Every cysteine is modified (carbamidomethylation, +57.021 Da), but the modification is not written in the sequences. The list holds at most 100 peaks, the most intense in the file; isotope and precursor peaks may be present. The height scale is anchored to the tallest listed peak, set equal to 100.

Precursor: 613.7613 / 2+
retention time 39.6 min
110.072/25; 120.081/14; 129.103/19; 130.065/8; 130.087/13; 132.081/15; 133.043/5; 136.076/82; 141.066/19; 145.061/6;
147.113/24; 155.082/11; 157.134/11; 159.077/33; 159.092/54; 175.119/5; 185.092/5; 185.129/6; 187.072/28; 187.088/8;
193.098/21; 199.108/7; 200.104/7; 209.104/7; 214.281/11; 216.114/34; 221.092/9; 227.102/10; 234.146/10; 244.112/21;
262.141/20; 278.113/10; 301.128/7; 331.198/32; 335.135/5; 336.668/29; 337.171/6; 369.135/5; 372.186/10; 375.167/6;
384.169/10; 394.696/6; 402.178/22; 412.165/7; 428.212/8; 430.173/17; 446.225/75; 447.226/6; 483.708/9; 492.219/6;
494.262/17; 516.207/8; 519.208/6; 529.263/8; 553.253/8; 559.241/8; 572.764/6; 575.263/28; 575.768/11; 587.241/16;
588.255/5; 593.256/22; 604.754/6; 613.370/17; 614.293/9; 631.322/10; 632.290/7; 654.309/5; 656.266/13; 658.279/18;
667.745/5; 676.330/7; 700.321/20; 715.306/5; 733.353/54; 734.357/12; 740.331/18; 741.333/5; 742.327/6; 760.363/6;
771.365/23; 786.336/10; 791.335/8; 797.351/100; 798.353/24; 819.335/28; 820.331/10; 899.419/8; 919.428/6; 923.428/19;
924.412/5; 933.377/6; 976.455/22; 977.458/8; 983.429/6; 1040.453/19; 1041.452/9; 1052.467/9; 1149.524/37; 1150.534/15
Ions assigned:
120.08  immonium F
129.10  y1-H2O
130.09  y1-NH3
147.11  y1
159.08  a2
159.09  immonium W
187.07  b2
262.14  y2
301.13  int. GWG
402.18  a4
412.17  b4-H2O
428.21  y4-H2O
430.17  b4
446.23  y4
447.23  y4 isotope
483.71  y8-NH3^2+
492.22  y8^2+
529.26  y5-CH4SO
593.26  y5
604.75  parent-H2O^2+
676.33  y6-CH4SO
733.35  y7-CH4SO
734.36  y7-CH4SO isotope
740.33  y6
741.33  y6 isotope
797.35  y7
798.35  y7 isotope
919.43  y8-CH4SO
976.46  y9-CH4SO
977.46  y9-CH4SO isotope
983.43  y8
1040.45  y9
1041.45  y9 isotope
Peptide matches:
- GEGWGFM(+15.99)PSDK (confident)
Modified residues: oxidation on M7; Molecular formula: C54H75N13O18S; Theoretical neutral mass: 1225.5074 Da; Mass error: +0.5 ppm; Share of listed intensity explained: 44%; Bonds covered: 8 of 10; Specificity: one end was not made by the enzyme; Order not fixed by the main ion series: G1-E2, P8-S9

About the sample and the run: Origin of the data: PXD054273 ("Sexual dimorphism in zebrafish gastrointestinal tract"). Sample from Danio rerio. Recorded for this sample: material: gastrointestinal tract. The protease here was trypsin. The fragmentation method was HCD, and the measurements were made on Q Exactive HF.